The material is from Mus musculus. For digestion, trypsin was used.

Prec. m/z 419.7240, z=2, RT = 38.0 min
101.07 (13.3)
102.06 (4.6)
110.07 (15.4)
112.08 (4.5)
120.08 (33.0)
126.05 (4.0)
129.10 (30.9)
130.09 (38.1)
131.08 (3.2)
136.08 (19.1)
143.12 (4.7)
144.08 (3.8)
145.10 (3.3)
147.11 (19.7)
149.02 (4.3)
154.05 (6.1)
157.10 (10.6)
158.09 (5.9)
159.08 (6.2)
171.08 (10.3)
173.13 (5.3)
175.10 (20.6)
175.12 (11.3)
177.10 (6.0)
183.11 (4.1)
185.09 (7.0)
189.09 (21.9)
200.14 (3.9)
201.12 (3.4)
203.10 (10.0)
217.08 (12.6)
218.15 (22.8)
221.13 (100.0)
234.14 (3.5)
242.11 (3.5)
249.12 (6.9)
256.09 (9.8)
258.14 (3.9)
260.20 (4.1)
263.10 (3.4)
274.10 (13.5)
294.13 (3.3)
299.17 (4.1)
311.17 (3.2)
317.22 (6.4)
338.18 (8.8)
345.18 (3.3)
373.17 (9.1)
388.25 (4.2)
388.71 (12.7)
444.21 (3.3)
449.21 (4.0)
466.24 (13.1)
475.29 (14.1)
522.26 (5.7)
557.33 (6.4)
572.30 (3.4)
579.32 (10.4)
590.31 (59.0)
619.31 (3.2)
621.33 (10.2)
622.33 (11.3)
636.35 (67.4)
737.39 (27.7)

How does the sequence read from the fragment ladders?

Given a precursor m/z of 419.7240 and a charge of 2+, the neutral mass equals 837.433 Da.

y ladder, starting at 19.018 for water plus a proton, read from the C-terminus:
y1 175.12: +156.10 = R
y2 338.18: +163.06 = Y
y3 466.24: +128.06 = Q
y4 579.32: +113.08 = L/I
y5 636.35: +57.03 = G
y6 737.39: +101.04 = T
From the last y ion to the whole peptide (MH+): 101.05 = T

Peptide: TTGLQYR | calculated mass: 837.434 Da. The steps do not tell L from I, so the letters chosen there are not shown by the ladders.

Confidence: confident, 99%
What each peak is: 101.07 -> Q immonium; 136.08 -> Y immonium; 158.09 -> y1-NH3; 175.10 -> a2; 175.12 -> y1; 185.09 -> b2-H2O; 203.10 -> b2; 242.11 -> b3-H2O; 299.17 -> int(GLQ); 338.18 -> y2; 449.21 -> y3-NH3; 466.24 -> y3; 579.32 -> y4; 619.31 -> y5-NH3; 636.35 -> y5; 737.39 -> y6
Probably co-isolated: TFDSAVAK/2 at m/z 419.72, with 147.11 -> y1; 218.15 -> y2; 249.12 -> b2; 317.22 -> y3; 388.25 -> y4; 475.29 -> y5; 590.31 -> y6